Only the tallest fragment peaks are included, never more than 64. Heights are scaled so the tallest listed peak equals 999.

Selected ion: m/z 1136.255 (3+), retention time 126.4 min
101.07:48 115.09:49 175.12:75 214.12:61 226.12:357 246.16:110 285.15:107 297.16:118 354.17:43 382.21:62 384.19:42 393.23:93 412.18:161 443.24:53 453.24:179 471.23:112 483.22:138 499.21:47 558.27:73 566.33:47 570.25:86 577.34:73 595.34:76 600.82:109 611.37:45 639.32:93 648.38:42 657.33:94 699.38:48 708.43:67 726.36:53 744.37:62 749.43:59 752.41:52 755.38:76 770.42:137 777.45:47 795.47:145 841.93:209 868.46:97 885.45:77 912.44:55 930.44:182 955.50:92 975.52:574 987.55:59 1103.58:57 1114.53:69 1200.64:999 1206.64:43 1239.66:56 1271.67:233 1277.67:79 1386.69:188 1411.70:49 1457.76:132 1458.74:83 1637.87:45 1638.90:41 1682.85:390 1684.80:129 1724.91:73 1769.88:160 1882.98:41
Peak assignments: [(101.07, "Imm-Q"), (115.09, "a2"), (175.12, "y1"), (214.12, "b3"), (226.12, "internal PQ"), (246.16, "y2"), (285.15, "b4"), (297.16, "internal PQA"), (384.19, "internal SPQA"), (393.23, "y3"), (412.18, "internal PQAD"), (443.24, "a5"), (471.23, "b5"), (483.22, "internal PQADA"), (558.27, "b6"), (577.34, "y5"), (595.34, "internal PSPSLL"), (600.82, "y11^2+"), (639.32, "b7-H2O"), (648.38, "y6"), (657.33, "b7"), (749.43, "y7"), (752.41, "b8-H2O"), (770.42, "b8"), (841.93, "y16^2+"), (885.45, "y17^2+"), (912.44, "b9-H2O"), (930.44, "b9"), (975.52, "y9"), (1103.58, "y10"), (1114.53, "b11"), (1200.64, "y11"), (1271.67, "y12"), (1386.69, "y13"), (1411.70, "b14"), (1637.87, "b16"), (1682.85, "y16"), (1724.91, "b17"), (1769.88, "y17"), (1882.98, "y18")]
Possible identities:
* AAAAWSVLC(cam)PSPSLLLSPQADAPQPETAALFAR (secure, 99%)
Mods: carbamidomethylation on C9
Molecular formula: C153H240N40O46S
Calculated monoisotopic mass: 3405.7391 Da
Explained intensity: 76%
Bond coverage: 23 of 32

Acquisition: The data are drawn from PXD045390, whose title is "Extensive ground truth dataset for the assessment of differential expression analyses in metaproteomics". The enzyme used for digestion was trypsin. How were the spectra acquired? On Orbitrap Exploris 480, using HCD.